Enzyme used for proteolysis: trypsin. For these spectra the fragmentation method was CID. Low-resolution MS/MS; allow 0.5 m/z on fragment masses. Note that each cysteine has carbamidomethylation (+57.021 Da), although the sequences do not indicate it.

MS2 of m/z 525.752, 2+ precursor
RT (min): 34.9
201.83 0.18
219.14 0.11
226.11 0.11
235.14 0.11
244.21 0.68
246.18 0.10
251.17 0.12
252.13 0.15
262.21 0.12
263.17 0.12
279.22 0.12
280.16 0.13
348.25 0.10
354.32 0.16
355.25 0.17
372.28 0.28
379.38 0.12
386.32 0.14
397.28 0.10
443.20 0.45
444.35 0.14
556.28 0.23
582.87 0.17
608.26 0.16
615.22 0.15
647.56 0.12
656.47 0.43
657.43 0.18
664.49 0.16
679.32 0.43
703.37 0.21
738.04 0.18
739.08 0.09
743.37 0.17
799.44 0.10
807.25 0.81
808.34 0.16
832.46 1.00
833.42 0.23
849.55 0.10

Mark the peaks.
y2 244.21
y3 372.28
y4 443.20
y5 556.28
y6 703.37
y7 832.46
b2 219.14
b3 348.25
b5 608.26
b6 679.32
b7 807.25
y2-H2O 226.11
y3-H2O 354.32
y3-NH3 355.25
y4 isotope 444.35
b7 isotope 808.34
y7 isotope 833.42

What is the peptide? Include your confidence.
AM[+15.9949]EM[+15.9949]LAQPK (99%)

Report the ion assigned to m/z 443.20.
The peak at m/z 443.20 is the ion y4, which here means the last 4 residues (AQPK), charge 1+.

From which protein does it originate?
DNA topoisomerase 1 (topA, A0A1Z3NAT3, Bdellovibrio bacteriovorus), residues 777 to 785.

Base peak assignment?
Peak m/z 832.46 -> y7: the last 7 residues (EMLAQPK), charge 1+.

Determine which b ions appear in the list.
b2, b3, b5, b6 and b7.